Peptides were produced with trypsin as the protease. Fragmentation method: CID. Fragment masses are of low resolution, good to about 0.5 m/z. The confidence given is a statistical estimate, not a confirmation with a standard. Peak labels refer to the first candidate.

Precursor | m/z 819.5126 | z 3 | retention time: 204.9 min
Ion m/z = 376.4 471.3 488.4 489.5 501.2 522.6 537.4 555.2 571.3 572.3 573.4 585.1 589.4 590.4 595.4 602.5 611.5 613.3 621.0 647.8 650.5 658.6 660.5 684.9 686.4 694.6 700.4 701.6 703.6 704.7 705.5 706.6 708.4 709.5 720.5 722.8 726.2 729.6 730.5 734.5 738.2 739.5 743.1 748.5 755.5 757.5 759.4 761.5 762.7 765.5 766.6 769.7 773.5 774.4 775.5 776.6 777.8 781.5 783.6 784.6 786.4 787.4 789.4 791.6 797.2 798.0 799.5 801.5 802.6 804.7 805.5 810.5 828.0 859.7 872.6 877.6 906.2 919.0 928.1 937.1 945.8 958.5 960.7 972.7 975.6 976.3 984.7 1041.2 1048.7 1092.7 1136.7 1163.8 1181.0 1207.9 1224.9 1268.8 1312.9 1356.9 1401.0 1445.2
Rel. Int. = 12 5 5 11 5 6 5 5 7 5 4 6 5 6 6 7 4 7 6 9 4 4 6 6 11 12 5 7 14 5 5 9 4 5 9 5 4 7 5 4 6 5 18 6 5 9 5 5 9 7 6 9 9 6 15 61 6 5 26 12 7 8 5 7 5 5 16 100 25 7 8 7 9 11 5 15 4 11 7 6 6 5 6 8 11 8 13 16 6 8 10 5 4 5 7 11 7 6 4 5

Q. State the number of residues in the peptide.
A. Residues: 16.

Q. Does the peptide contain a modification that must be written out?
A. Yes, the peptide bears a TMT 6/10/11-plex tag on the N-terminus, carbamidomethylation on C2, a TMT 6/10/11-plex tag on K3 and a TMT 6/10/11-plex tag on K16.

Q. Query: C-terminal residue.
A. It is lysine (K).

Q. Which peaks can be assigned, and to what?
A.
mz,ion
376.4,y1 +K(tmt)
489.5,y2 +L
602.5,y3 +L
703.6,y4 +T
802.6,y5 +V
859.7,y6 +G
972.7,y7 +L
658.6,y10²⁺ +VML
686.4,b8²⁺
743.1,b9²⁺ +L
799.5,b10²⁺ +L
828.0,b11²⁺ +G
877.6,b12²⁺ +V
928.1,b13²⁺ +T
984.7,b14²⁺ +L
1041.2,b15²⁺ +L
919.0,b13-H2O²⁺
975.6,b14-H2O²⁺
704.7,y4+i

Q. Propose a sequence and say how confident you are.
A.
1) (tmt)-SC(cam)K(tmt)PIPVMLLGVTLLK(tmt), very strong

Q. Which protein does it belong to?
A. Solute carrier family 35 member B1 (Slc35b1, P97858), residues 118 to 133.

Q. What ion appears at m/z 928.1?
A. m/z 928.1: b13²⁺, the first 13 residues (SCKPIPVMLLGVT), charge 2+.

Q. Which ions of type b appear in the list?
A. b8, b9, b10, b11, b12, b13, b14 and b15.

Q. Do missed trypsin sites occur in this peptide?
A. Count: 0.